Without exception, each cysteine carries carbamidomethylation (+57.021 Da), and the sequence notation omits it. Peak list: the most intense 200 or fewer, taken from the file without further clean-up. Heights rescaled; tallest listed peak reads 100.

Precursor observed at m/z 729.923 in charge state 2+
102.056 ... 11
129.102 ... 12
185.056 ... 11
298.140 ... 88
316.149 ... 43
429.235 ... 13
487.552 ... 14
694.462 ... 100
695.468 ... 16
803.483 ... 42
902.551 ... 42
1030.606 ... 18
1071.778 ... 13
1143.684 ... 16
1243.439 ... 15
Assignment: DSLLQVIDTTLLK - fairly confident
Modified residues: none
Formula: C65H115N15O22
Theoretical neutral mass: 1457.8341 Da
Bonds covered: 4 of 12
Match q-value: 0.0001
Protein: CNH domain-containing protein (TRIADDRAFT_61902, B3SCA5)
Protein positions: 436-448
Neutral mass: 1457.831 Da
Annotated peaks:
ion	m/z
y1-H2O	129.10
b2-H2O	185.06
b3-H2O	298.14
b3	316.15
b4	429.24
y7	803.48
y8	902.55
y9	1030.61
y10	1143.68

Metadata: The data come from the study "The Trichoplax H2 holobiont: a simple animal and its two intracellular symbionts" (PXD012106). Material from Trichoplax sp. H2 was analysed. Enzyme used for proteolysis: trypsin. Instrument: Q Exactive; fragmentation: HCD.